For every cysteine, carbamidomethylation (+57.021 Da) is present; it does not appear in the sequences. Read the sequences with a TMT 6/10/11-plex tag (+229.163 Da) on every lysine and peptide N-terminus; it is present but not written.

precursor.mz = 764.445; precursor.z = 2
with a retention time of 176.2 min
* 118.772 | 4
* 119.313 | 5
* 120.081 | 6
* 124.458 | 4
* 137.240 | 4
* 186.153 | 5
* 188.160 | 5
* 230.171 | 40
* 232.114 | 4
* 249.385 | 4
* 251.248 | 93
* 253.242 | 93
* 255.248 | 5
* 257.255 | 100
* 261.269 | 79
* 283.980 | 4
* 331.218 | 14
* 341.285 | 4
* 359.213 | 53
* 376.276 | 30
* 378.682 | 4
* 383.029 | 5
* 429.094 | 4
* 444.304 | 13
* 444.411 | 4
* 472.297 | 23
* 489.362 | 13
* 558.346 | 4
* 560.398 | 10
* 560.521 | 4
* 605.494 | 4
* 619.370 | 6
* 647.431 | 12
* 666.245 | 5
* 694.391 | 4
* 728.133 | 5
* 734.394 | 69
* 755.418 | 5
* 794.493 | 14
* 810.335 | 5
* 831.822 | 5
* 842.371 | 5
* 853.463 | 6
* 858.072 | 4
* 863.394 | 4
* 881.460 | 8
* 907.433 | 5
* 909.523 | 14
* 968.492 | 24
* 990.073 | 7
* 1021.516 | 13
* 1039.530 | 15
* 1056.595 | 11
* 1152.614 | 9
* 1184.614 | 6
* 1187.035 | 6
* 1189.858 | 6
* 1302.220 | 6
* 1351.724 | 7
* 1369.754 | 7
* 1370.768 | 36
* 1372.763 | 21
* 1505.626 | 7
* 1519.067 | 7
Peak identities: Imm-F 120.081, cleaved tag 230.171, a1 331.218, b1 359.213, y1 376.276, a2 444.304, b2 472.297, y2 489.362, y3 560.398, b3 619.370, y4 647.431, b4 734.394, y5 794.493, a5 853.463, b5 881.460, y6 909.523, b6 968.492, b7-H2O 1021.516, b7 1039.530, y7 1056.595, b8 1152.614
Proposed peptide: EIFDFSAIK
Confidence in the match: very strong, 99%
Share of listed intensity explained: 40%
Observed mass: 1526.875 Da
Residues the ladder does not order: none

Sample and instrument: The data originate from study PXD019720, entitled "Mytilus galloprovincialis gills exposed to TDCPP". The sample was obtained from Mytilus galloprovincialis. Sample details: run type: fraction series; material: gills; mixed conditions: control, solvent control (acetone) and TDCPP 10 µg/L at 7 and 28 days; extract: high pH reversed-phase peptide fraction; fraction: fraction 6. The digest was prepared with trypsin. The spectra were recorded on LTQ Orbitrap Elite.